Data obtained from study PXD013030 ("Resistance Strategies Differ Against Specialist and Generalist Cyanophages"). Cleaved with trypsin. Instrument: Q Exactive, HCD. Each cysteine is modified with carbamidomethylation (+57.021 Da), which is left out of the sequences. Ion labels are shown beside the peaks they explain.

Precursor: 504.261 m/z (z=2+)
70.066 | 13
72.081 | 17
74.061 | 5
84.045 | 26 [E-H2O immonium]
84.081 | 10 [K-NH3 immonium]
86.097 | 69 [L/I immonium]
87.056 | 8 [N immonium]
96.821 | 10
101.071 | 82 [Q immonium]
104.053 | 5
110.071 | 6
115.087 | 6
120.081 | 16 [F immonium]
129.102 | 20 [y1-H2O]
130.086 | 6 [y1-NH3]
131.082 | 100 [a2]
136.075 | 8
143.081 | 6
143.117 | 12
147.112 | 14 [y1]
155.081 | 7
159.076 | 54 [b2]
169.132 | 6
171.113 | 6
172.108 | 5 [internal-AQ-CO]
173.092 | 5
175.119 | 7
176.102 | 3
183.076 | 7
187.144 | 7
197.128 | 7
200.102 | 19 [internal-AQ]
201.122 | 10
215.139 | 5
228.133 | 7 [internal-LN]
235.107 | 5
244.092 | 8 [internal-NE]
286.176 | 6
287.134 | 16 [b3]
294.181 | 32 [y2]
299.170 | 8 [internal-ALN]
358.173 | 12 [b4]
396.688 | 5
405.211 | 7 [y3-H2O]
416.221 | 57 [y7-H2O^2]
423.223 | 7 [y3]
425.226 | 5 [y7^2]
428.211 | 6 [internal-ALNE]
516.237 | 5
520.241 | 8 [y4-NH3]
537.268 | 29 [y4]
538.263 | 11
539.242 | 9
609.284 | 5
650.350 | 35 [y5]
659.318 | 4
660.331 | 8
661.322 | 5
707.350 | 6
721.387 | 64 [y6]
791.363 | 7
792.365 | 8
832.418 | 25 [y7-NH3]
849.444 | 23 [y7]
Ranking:
1. SAQALNEFK - almost certain
Mods: none
Formula: C44H70N12O15
Explained intensity: 77%
Backbone bonds with an ion: 7 of 8
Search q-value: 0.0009
Residues the ladder does not order: S1-A2